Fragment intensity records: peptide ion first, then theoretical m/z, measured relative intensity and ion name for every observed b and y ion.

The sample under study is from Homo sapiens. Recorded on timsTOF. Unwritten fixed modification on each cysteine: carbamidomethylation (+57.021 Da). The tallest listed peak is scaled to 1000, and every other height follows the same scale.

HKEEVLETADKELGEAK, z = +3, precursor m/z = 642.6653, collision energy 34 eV
MZ:218.150 | h:476 | ion:y2; MZ:266.161 | h:333 | ion:b2; MZ:312.161 | h:452 | ion:b5^2+; MZ:404.214 | h:655 | ion:y4; MZ:433.224 | h:655 | ion:b7^2+; MZ:445.235 | h:280 | ion:y8^2+;
MZ:517.298 | h:262 | ion:y5; MZ:524.246 | h:54 | ion:b4; MZ:531.277 | h:512 | ion:y10^2+; MZ:576.780 | h:303 | ion:b10^2+; MZ:623.315 | h:470 | ion:b5; MZ:646.341 | h:524 | ion:y6;
MZ:652.341 | h:161 | ion:y12^2+; MZ:701.875 | h:387 | ion:y13^2+; MZ:705.349 | h:625 | ion:b12^2+; MZ:736.399 | h:292 | ion:b6; MZ:774.436 | h:303 | ion:y7; MZ:790.402 | h:440 | ion:b14^2+;
MZ:830.917 | h:256 | ion:y15^2+; MZ:854.923 | h:369 | ion:b15^2+; MZ:865.441 | h:494 | ion:b7; MZ:889.463 | h:476 | ion:y8; MZ:894.965 | h:1000 | ion:y16^2+; MZ:960.500 | h:476 | ion:y9;
MZ:1061.547 | h:298 | ion:y10; MZ:1190.590 | h:375 | ion:y11

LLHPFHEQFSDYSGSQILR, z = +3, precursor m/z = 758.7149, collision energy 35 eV
MZ:364.234 | h:320 | ion:b3; MZ:401.287 | h:331 | ion:y3; MZ:437.732 | h:617 | ion:b7^2+; MZ:501.761 | h:1000 | ion:b8^2+; MZ:519.764 | h:294 | ion:y9^2+; MZ:529.346 | h:312 | ion:y4;
MZ:575.296 | h:301 | ion:b9^2+; MZ:616.378 | h:219 | ion:y5; MZ:618.812 | h:257 | ion:b10^2+; MZ:673.399 | h:424 | ion:y6; MZ:676.325 | h:628 | ion:b11^2+; MZ:700.844 | h:658 | ion:y12^2+;
MZ:745.414 | h:413 | ion:b6; MZ:757.857 | h:346 | ion:b12^2+; MZ:760.431 | h:491 | ion:y7; MZ:801.373 | h:230 | ion:b13^2+; MZ:833.895 | h:275 | ion:y14^2+; MZ:874.457 | h:208 | ion:b7;
MZ:923.495 | h:435 | ion:y8; MZ:937.429 | h:249 | ion:b16^2+; MZ:955.955 | h:673 | ion:y16^2+; MZ:1024.485 | h:275 | ion:y17^2+; MZ:1038.521 | h:238 | ion:y9; MZ:1125.553 | h:193 | ion:y10;
MZ:1149.584 | h:67 | ion:b9; MZ:1236.616 | h:97 | ion:b10; MZ:1272.622 | h:74 | ion:y11; MZ:1400.680 | h:71 | ion:y12

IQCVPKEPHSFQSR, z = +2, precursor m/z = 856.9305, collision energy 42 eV
MZ:242.150 | h:473 | ion:b2; MZ:402.181 | h:1000 | ion:b3; MZ:624.310 | h:260 | ion:y5; MZ:761.369 | h:294 | ion:y6; MZ:855.439 | h:226 | ion:b7; MZ:858.422 | h:884 | ion:y7;
MZ:987.464 | h:363 | ion:y8; MZ:1089.551 | h:390 | ion:b9; MZ:1176.583 | h:548 | ion:b10; MZ:1212.612 | h:137 | ion:y10

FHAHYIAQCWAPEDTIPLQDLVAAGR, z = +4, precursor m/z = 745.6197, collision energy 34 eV
MZ:356.172 | h:570 | ion:b3; MZ:415.230 | h:518 | ion:y8^2+; MZ:473.283 | h:377 | ion:y5; MZ:484.741 | h:877 | ion:b8^2+; MZ:520.298 | h:96 | ion:y10^2+; MZ:564.756 | h:842 | ion:b9^2+;
MZ:656.294 | h:553 | ion:b5; MZ:693.314 | h:1000 | ion:b11^2+; MZ:701.394 | h:290 | ion:y7; MZ:769.378 | h:772 | ion:b6; MZ:829.453 | h:579 | ion:y8; MZ:833.444 | h:474 | ion:y16^2+;
MZ:840.415 | h:193 | ion:b7; MZ:863.875 | h:386 | ion:b14^2+; MZ:914.399 | h:807 | ion:b15^2+; MZ:942.537 | h:237 | ion:y9; MZ:1039.589 | h:237 | ion:y10; MZ:1128.504 | h:88 | ion:b9

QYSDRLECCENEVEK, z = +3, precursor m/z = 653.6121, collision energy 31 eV
MZ:526.727 | h:847 | ion:b8^2+; MZ:618.309 | h:1000 | ion:y5; MZ:747.352 | h:388 | ion:y6; MZ:790.838 | h:735 | ion:y12^2+; MZ:834.354 | h:816 | ion:y13^2+; MZ:907.383 | h:582 | ion:y7;
MZ:1067.413 | h:235 | ion:y8

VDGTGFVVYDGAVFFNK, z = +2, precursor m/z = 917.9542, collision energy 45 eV
MZ:261.156 | h:639 | ion:y2; MZ:408.224 | h:354 | ion:y3; MZ:555.293 | h:493 | ion:y4; MZ:577.262 | h:451 | ion:b6; MZ:676.330 | h:292 | ion:b7; MZ:775.398 | h:688 | ion:b8;
MZ:782.420 | h:597 | ion:y7; MZ:897.446 | h:1000 | ion:y8; MZ:1159.578 | h:139 | ion:y10; MZ:1258.647 | h:62 | ion:y11

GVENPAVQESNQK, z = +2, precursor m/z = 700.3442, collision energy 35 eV
MZ:286.140 | h:694 | ion:b3; MZ:400.183 | h:579 | ion:b4; MZ:476.246 | h:570 | ion:y4; MZ:497.235 | h:669 | ion:b5; MZ:568.273 | h:843 | ion:b6; MZ:605.289 | h:355 | ion:y5;
MZ:667.341 | h:413 | ion:b7; MZ:733.348 | h:281 | ion:y6; MZ:795.400 | h:1000 | ion:b8; MZ:832.416 | h:645 | ion:y7; MZ:903.453 | h:231 | ion:y8; MZ:1000.506 | h:496 | ion:y9;
MZ:1114.549 | h:694 | ion:y10; MZ:1243.591 | h:421 | ion:y11

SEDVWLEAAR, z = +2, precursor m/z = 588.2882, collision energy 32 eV
MZ:317.193 | h:80 | ion:y3; MZ:332.109 | h:89 | ion:b3; MZ:431.177 | h:176 | ion:b4; MZ:446.236 | h:157 | ion:y4; MZ:559.320 | h:517 | ion:y5; MZ:617.257 | h:54 | ion:b5;
MZ:730.341 | h:57 | ion:b6; MZ:745.399 | h:1000 | ion:y6; MZ:844.468 | h:142 | ion:y7; MZ:859.383 | h:56 | ion:b7; MZ:959.495 | h:317 | ion:y8; MZ:1001.457 | h:39 | ion:b9

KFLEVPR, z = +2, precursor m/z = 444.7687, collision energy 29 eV
MZ:272.172 | h:364 | ion:y2; MZ:371.240 | h:465 | ion:y3; MZ:389.255 | h:433 | ion:b3; MZ:500.283 | h:658 | ion:y4; MZ:714.419 | h:465 | ion:b6; MZ:760.435 | h:1000 | ion:y6

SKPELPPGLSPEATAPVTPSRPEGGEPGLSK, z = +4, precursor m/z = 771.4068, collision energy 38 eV
MZ:501.303 | h:810 | ion:y5; MZ:503.782 | h:850 | ion:b10^2+; MZ:555.314 | h:590 | ion:b5; MZ:616.830 | h:650 | ion:b12^2+; MZ:652.348 | h:840 | ion:b13^2+; MZ:652.366 | h:690 | ion:b6;
MZ:706.362 | h:560 | ion:y14^2+; MZ:755.897 | h:390 | ion:y15^2+; MZ:804.423 | h:390 | ion:y16^2+; MZ:806.441 | h:830 | ion:b8; MZ:836.451 | h:940 | ion:b17^2+; MZ:839.942 | h:540 | ion:y17^2+;
MZ:890.465 | h:560 | ion:y18^2+; MZ:919.525 | h:350 | ion:b9; MZ:925.984 | h:980 | ion:y19^2+; MZ:990.505 | h:830 | ion:y20^2+; MZ:1006.557 | h:1000 | ion:b10; MZ:1039.032 | h:780 | ion:y21^2+;
MZ:1198.626 | h:290 | ion:b24^2+; MZ:1303.689 | h:110 | ion:b13; MZ:1310.670 | h:360 | ion:y13; MZ:1475.774 | h:250 | ion:b15